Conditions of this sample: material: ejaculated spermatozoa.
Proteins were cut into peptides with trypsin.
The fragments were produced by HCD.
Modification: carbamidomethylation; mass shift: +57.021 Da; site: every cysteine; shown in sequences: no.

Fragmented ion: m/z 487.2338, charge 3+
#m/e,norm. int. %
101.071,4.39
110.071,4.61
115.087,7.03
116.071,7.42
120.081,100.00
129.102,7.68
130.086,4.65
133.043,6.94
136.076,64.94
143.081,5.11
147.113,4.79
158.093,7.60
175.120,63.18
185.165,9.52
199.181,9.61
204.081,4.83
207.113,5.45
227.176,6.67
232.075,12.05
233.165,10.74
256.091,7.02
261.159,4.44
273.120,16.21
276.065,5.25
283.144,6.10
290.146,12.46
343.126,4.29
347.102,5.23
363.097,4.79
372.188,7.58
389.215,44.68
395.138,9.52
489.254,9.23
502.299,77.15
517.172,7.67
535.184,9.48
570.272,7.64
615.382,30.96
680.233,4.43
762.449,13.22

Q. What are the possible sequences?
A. TSDCAYFILVDR (0.99)

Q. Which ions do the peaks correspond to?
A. Imm-F = 120.081, Imm-C(cam) = 133.043, Imm-Y = 136.076, y1-NH3+ = 158.093, y1+ = 175.120, internal IL-CO = 199.181, internal CA-CO = 204.081, internal IL = 227.176, internal CA = 232.075, internal FI-CO = 233.165, internal FI = 261.159, y2-NH3+ = 273.120, internal DC = 276.065, y2+ = 290.146, internal DCA = 347.102, internal SDC = 363.097, y3-NH3+ = 372.188, y3+ = 389.215, internal CAY = 395.138, y4+ = 502.299, b5-H2O+ = 517.172, b5+ = 535.184, y5+ = 615.382, b6-H2O+ = 680.233, y6+ = 762.449

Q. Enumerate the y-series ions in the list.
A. y1, y2, y3, y4, y5 and y6.

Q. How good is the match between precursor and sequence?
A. The m/z should be 487.2344 in theory, so the error is -1.2 ppm.

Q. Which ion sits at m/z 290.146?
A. The peak at m/z 290.146 is assigned to y2+, which represents the last 2 residues (DR), charge 1+.

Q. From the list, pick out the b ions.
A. b5.